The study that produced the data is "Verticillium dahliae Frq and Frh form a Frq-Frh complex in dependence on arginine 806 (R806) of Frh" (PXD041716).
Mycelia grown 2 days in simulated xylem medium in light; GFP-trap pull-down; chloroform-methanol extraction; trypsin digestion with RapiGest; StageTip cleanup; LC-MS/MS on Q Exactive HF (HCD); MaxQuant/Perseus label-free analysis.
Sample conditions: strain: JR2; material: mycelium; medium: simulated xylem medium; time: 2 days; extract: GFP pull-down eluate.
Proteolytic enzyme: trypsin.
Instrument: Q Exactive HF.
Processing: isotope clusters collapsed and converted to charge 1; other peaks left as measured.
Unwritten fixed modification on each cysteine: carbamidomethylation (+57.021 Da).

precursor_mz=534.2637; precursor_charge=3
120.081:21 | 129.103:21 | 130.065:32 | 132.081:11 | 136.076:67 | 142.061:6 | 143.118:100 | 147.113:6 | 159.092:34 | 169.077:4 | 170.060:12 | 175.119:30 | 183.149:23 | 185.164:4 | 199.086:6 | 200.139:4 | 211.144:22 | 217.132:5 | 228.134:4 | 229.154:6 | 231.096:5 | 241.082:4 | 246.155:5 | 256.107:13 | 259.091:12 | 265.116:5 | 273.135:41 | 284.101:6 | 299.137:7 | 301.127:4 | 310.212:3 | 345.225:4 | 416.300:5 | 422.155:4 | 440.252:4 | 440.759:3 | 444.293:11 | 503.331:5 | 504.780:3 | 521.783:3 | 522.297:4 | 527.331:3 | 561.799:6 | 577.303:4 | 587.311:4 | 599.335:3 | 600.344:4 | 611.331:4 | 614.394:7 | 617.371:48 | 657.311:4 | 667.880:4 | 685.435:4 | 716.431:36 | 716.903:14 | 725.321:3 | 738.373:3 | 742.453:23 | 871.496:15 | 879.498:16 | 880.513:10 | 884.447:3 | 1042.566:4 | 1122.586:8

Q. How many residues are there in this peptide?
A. Length: 12 residues.

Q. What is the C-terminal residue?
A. Arginine, R.

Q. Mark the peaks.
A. {"175.119": "y1", "416.300": "y3", "503.331": "y4", "617.371": "y5", "716.431": "y6", "879.498": "y7", "440.252": "y7++", "1042.566": "y8", "521.783": "y8++", "301.127": "b2", "200.139": "y3-NH3++", "600.344": "y5-NH3", "577.303": "y9-H2O++", "284.101": "b2-NH3", "273.135": "a2", "422.155": "EEY internal", "136.076": "Y immonium", "159.092": "W immonium"}

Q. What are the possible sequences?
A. NWEEYYVNSIKR
ID confidence: high, 99%

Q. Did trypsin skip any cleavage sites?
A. Cleavage was missed after K11, for a total of 1.